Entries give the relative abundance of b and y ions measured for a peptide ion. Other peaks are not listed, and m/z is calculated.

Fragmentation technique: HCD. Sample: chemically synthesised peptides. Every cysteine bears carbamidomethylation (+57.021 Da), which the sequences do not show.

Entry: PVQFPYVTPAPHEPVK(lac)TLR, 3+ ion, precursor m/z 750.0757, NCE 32
325.187, int 100 <b3>
888.986, int 70 <y15^2>
658.870, int 62 <y11^2>
472.255, int 58 <b4>
732.370, int 48 <b13^2>
732.372, int 48 <b6>
197.128, int 46 <b2>
785.488, int 40 <y6>
1148.642, int 37 <y9>
175.119, int 25 <y1>
574.825, int 24 <y9^2>
709.394, int 22 <y12^2>
1316.732, int 20 <y11>
840.459, int 19 <y14^2>
914.531, int 16 <y7>
526.298, int 14 <y8^2>
393.248, int 12 <y6^2>
288.203, int 11 <y2>
1219.679, int 8 <y10>
1516.848, int 7 <y13>
1417.780, int 7 <y12>
758.928, int 6 <y13^2>
962.520, int 6 <y16^2>
610.343, int 6 <y10^2>
930.488, int 3 <b16^2>
1197.630, int 2 <b11>
932.488, int 2 <b8>
830.430, int 1 <b15^2>
1051.589, int 1 <y8>

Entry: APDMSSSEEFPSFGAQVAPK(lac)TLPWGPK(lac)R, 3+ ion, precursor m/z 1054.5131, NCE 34
1323.742, int 100 <y10>
812.441, int 61 <y6>
1394.779, int 32 <y11>
1081.414, int 25 <b10>
1026.573, int 22 <y8>
175.119, int 18 <y1>
662.375, int 15 <y10^2>
529.309, int 14 <y4>
934.346, int 14 <b9>
925.525, int 12 <y7>
472.288, int 6 <y3>
1493.848, int 6 <y12>
715.389, int 6 <y5>
375.235, int 6 <y2>
284.124, int 5 <b3>
805.303, int 5 <b8>
406.724, int 4 <y6^2>
1412.568, int 4 <b13>
169.097, int 3 <b2>

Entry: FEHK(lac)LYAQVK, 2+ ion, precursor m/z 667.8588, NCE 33
529.803, int 100 <y8^2>
721.424, int 66 <y6>
147.113, int 54 <y1>
414.177, int 53 <b3>
1089.536, int 52 <b8>
921.540, int 50 <y7>
961.478, int 37 <b7>
614.293, int 36 <b4>
890.441, int 32 <b6>
608.340, int 32 <y5>
445.277, int 28 <y4>
246.181, int 26 <y2>
727.377, int 25 <b5>
1058.599, int 22 <y8>
374.240, int 11 <y3>
445.724, int 8 <b6^2>

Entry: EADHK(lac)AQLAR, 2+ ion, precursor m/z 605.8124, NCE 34
558.336, int 100 <y5>
758.452, int 84 <y6>
175.119, int 79 <y1>
448.259, int 51 <y7^2>
487.299, int 33 <y4>
1036.506, int 22 <b9>
895.511, int 21 <y7>
505.773, int 20 <y8^2>
518.757, int 20 <b9^2>
246.156, int 15 <y2>
1010.538, int 15 <y8>
359.240, int 14 <y3>
453.173, int 12 <b4>
541.291, int 10 <y9^2>
852.385, int 8 <b7>
653.289, int 8 <b5>
965.469, int 8 <b8>
201.087, int 7 <b2>
483.238, int 7 <b8^2>
724.326, int 6 <b6>
316.114, int 5 <b3>

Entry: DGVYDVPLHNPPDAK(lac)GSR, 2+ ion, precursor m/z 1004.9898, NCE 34
899.458, int 100 <y8>
175.119, int 55 <y1>
1360.697, int 54 <y12>
590.326, int 49 <y5>
1013.501, int 35 <y9>
272.124, int 26 <b3>
1150.560, int 20 <y10>
996.479, int 19 <b9>
550.214, int 19 <b5>
730.386, int 13 <y13^2>

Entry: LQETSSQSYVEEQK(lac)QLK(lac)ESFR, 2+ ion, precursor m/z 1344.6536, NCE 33
1565.781, int 100 <y11>
738.378, int 66 <y5>
979.521, int 63 <y7>
538.262, int 61 <y4>
242.150, int 55 <b2>
175.119, int 55 <y1>
1664.849, int 52 <y12>
1914.944, int 50 <y14>
851.462, int 48 <y6>
1307.695, int 43 <y9>
1179.637, int 40 <y8>
1436.738, int 38 <y10>
409.219, int 38 <y3>
1827.912, int 30 <y13>
371.193, int 24 <b3>
322.187, int 13 <y2>
472.240, int 12 <b4>